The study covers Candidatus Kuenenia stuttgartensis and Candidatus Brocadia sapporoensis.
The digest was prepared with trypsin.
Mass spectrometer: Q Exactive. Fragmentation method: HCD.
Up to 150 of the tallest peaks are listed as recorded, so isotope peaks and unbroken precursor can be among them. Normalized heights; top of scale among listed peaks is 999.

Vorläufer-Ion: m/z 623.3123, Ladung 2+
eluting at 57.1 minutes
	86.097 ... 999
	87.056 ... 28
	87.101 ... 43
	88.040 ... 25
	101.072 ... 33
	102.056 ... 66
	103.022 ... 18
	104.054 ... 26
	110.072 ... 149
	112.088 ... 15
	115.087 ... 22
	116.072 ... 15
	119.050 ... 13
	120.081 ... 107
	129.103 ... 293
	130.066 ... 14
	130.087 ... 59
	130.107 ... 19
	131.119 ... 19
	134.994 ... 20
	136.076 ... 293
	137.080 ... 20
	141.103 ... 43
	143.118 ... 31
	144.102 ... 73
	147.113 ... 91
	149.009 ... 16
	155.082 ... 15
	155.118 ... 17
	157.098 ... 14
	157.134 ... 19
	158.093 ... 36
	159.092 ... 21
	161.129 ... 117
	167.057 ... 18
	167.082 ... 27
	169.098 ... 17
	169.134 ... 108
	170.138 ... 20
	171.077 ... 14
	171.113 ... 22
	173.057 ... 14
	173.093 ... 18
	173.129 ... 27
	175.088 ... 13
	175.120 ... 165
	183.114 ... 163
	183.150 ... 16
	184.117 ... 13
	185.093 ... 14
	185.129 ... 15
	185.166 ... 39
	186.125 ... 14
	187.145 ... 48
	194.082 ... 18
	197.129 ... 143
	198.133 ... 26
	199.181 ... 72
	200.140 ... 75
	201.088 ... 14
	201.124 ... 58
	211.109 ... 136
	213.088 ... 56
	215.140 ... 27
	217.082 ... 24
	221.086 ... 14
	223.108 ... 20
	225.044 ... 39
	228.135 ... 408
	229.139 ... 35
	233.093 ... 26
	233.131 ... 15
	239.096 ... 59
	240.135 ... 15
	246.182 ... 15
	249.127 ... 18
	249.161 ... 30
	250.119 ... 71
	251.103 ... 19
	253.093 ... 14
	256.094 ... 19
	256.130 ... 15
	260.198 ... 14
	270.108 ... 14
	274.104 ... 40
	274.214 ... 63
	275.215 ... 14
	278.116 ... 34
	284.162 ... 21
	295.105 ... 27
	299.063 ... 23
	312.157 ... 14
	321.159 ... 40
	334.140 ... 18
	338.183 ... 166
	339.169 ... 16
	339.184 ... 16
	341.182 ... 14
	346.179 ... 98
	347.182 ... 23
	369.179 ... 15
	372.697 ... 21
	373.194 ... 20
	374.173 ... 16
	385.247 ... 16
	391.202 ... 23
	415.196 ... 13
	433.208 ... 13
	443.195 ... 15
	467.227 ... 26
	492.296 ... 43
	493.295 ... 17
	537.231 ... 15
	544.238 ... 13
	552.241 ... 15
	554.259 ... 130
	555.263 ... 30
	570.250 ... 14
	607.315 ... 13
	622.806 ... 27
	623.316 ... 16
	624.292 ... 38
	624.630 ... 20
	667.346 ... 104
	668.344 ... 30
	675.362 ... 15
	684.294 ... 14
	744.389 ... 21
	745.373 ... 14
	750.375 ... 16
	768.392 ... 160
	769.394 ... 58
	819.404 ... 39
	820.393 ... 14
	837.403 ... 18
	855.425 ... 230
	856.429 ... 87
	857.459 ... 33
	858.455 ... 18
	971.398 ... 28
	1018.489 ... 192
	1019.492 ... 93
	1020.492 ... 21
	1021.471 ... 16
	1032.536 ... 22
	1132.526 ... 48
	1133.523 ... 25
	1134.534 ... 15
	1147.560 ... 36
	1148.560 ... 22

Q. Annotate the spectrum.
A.
imm L/I	86.10
imm N	87.06
imm L/I isotope	87.10
imm E	102.06
imm R-17	112.09
imm Y	136.08
imm Y isotope	137.08
y(1)-17	158.09
internal-LS-28	173.13
y(1)	175.12
internal-LS-18	183.11
internal-LS-18 isotope	184.12
internal-TL-28	187.15
internal-TL-18	197.13
internal-TL-18 isotope	198.13
a(2)	200.14
internal-LS	201.12
b(2)-17	211.11
internal-TL	215.14
internal-SE	217.08
internal-YS-28	223.11
b(2)	228.14
b(2) isotope	229.14
internal-YS-18	233.09
internal-NY-28	250.12
internal-YS	251.10
internal-NY	278.12
y(2)-17	321.16
y(2)	338.18
y(2) isotope	339.18
b(3)-17	374.17
b(3)	391.20
y(3)	467.23
y(4)-17	537.23
y(4)	554.26
y(4) isotope	555.26
prec^2+	623.32
y(5)	667.35
y(5) isotope	668.34
y(6)-18	750.38
y(6)	768.39
y(6) isotope	769.39
y(7)	855.43
y(7) isotope	856.43
y(8)	1018.49
y(8) isotope	1019.49
y(8) 2nd isotope	1020.49
y(9)	1132.53
y(9) isotope	1133.52
y(9) 2nd isotope	1134.53

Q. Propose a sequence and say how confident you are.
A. LNYSTLSEYR (prob. 0.99)

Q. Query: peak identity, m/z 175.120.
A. Ion: y(1). m/z: 175.120. Corresponds to the last residue (R), charge 1+.